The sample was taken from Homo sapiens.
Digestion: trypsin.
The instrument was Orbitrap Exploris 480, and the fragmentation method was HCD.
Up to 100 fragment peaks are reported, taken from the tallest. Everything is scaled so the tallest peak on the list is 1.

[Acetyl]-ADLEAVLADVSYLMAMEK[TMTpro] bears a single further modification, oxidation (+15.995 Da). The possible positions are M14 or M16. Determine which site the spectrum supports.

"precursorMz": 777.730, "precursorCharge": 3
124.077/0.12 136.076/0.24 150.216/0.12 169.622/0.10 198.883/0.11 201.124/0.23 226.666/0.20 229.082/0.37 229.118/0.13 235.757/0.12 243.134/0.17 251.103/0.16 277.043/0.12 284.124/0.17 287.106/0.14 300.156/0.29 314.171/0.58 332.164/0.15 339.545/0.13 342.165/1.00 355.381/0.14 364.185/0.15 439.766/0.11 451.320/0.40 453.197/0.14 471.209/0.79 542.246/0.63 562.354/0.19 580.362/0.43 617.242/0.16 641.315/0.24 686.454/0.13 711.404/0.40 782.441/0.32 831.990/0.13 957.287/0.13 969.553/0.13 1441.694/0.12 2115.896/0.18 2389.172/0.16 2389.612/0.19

Ion(s) y3 at 711.404 and y4 at 782.441: match for M14, no match for M16. site: M14 | peptide: [Acetyl]-ADLEAVLADVSYLM[Oxidation]AMEK[TMTpro].

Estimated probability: 0.99
Ion assignments: 136.076 = Imm-Y; 201.124 = internal DL-28; 229.082 = b2; 229.118 = internal DL; 243.134 = internal LE; 251.103 = internal SY; 300.156 = internal EAV; 314.171 = a3; 332.164 = internal LM[Oxidation]A; 342.165 = b3; 364.185 = internal SYL; 451.320 = y1; 453.197 = b4-18; 471.209 = b4; 542.246 = b5; 562.354 = y2-18; 580.362 = y2; 641.315 = b6; 711.404 = y3; 782.441 = y4